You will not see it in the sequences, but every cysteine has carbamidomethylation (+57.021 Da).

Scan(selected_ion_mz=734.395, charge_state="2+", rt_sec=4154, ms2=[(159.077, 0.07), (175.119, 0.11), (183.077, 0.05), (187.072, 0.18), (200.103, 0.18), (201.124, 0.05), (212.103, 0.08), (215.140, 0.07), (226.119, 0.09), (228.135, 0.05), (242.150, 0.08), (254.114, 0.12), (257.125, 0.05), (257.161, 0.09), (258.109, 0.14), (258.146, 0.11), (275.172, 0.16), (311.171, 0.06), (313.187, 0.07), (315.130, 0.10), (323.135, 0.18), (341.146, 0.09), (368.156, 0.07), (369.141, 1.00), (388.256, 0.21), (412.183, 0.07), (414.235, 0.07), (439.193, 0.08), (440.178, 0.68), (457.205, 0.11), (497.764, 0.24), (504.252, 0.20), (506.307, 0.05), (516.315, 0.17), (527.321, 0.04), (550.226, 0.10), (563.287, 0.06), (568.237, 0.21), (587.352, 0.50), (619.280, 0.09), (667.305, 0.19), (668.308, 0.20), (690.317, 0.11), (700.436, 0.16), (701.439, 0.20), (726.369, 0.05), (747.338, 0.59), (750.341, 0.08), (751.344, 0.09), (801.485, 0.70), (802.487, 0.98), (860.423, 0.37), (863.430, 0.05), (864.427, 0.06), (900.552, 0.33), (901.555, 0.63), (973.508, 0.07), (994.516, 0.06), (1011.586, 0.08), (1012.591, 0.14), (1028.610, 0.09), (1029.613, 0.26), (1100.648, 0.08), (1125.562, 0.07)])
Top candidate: [-17.0265]-QAADAQVTIAQLQK
Probability correct: 99%
Calculated mass: 1466.7729 Da
Explained intensity: 54%
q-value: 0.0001
Protein: Uncharacterized protein (CHLRE_17g707900v5, A8IR98)
Residues the ladder does not order: Q1-A2, Q13-K14
Fragment assignments:
ion	m/z
b4	369.141
y7	801.485
b5	440.178
y5	587.352
y8	900.552
y3	388.256
b6	568.237
b7	667.305
internal-AD	187.072
internal-AQ	200.103
y4	516.315
y6	700.436
y2	275.172
internal-AAD	258.109
b3	254.114
y2-NH3	258.146
b6-H2O	550.226
internal-DAQ	315.130
y9	1028.610
a3	226.119
a4	341.146
y2-H2O	257.161
y9-NH3	1011.586
b8-H2O	750.341
internal-QL	242.150
internal-TI	215.140
internal-IAQ	313.187
internal-AD-CO	159.077
internal-TIAQ	414.235
a5	412.183
internal-QV	228.135
b9-H2O	863.430
b2	183.077
internal-VT	201.124

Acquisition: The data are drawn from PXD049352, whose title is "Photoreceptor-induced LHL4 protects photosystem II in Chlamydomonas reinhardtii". Sample origin: Chlamydomonas reinhardtii. Digest: trypsin. These spectra were measured on Orbitrap Exploris 480.